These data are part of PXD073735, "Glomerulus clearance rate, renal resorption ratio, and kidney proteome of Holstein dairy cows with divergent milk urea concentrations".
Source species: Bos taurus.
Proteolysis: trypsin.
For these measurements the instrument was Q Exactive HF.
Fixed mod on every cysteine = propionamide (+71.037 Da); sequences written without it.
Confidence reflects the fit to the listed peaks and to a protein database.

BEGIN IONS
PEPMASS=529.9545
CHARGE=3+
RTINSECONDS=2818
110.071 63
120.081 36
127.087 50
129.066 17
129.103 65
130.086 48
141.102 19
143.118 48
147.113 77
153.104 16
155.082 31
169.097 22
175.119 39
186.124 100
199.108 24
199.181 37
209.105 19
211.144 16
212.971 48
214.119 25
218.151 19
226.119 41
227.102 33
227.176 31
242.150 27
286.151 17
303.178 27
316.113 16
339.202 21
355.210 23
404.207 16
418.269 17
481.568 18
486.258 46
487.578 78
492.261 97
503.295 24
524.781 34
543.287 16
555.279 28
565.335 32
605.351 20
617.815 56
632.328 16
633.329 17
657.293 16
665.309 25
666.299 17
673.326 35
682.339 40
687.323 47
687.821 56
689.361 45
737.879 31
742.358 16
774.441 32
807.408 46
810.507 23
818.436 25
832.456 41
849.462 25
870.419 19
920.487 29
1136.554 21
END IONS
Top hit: LPGALSELSDLHAHK (prob. 99%)
Molecular formula: C70H114N20O22; Monoisotopic mass: 1586.8417 Da; Bonds covered: 10 of 14; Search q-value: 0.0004; Specificity: one end was not made by the enzyme; Residues whose order the peaks leave open: G3-A4, S6-E7, S9-D10, A13-H14
Annotation: 492.261: y4, 147.113: y1, 129.103: y1-H2O, 110.071: imm(H), 130.086: y1-NH3, 807.408: y7, 689.361: y13^2, 226.119: internal PGA, 737.879: y14^2, 920.487: y8, 555.279: internal PGALSE, 303.178: y5^2, 242.150: internal GAL, 355.210: y3, 1136.554: y10, 339.202: b4, 605.351: y5, 404.207: y7^2, 211.144: b2